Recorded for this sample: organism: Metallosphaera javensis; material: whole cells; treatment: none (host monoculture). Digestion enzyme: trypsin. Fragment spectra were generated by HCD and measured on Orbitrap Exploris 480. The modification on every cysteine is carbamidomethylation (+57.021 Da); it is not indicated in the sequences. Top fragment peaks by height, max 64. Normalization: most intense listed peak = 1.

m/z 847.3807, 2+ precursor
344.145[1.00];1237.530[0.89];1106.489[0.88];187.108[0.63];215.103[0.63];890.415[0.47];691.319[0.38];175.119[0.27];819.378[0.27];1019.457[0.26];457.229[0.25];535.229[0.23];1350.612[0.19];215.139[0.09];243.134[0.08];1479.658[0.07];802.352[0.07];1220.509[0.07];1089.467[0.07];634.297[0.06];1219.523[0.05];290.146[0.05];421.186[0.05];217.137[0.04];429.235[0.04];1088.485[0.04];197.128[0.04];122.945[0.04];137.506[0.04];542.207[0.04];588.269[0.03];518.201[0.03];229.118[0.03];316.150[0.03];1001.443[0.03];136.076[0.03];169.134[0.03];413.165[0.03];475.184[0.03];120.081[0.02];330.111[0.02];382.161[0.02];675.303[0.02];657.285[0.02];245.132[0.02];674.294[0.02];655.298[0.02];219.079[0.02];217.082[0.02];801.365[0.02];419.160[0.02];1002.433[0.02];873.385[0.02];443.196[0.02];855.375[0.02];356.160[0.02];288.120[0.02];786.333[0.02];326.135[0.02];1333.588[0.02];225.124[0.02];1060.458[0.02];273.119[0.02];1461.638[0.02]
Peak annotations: 175.119 (y1 +R), 290.146 (y2 +D), 421.186 (y3 +M), 535.229 (y4 +N), 634.297 (y5 +V), 691.319 (y6 +G), 819.378 (y7 +Q), 890.415 (y8 +A), 1019.457 (y9 +E), 1106.489 (y10 +S), 1237.530 (y11 +M), 1350.612 (y12 +I), 1479.658 (y13 +E), 215.103 (b2 +DV), 344.145 (b3 +E), 457.229 (b4 +I), 588.269 (b5 +M), 675.303 (b6 +S), 1060.458 (b10), 273.119 (y2-NH3), 518.201 (y4-NH3), 674.294 (y6-NH3), 801.365 (y7-H2O), 802.352 (y7-NH3), 873.385 (y8-NH3), 1001.443 (y9-H2O), 1002.433 (y9-NH3), 1088.485 (y10-H2O), 1089.467 (y10-NH3), 1219.523 (y11-H2O), 1220.509 (y11-NH3), 1333.588 (y12-NH3), 1461.638 (y13-H2O), 326.135 (b3-H2O), 657.285 (b6-H2O), 786.333 (b7-H2O), 187.108 (a2), 316.150 (a3), 429.235 (a4), 215.139 (internal-EI-CO), 217.082 (internal-SE), 217.137 (internal-IM-CO), 219.079 (internal-MS), 225.124 (internal-EI-H2O), 229.118 (internal-VE), 243.134 (internal-EI), 245.132 (internal-IM), 288.120 (internal-SEA), 419.160 (internal-MSEA)
Best candidate: DVEIMSEAQGVNMDR - 99%
Modifications: none
Molecular formula: C67H112N20O27S2
Calculated monoisotopic mass: 1692.7447 Da
Mass error: +1.3 ppm
Intensity explained: 95%
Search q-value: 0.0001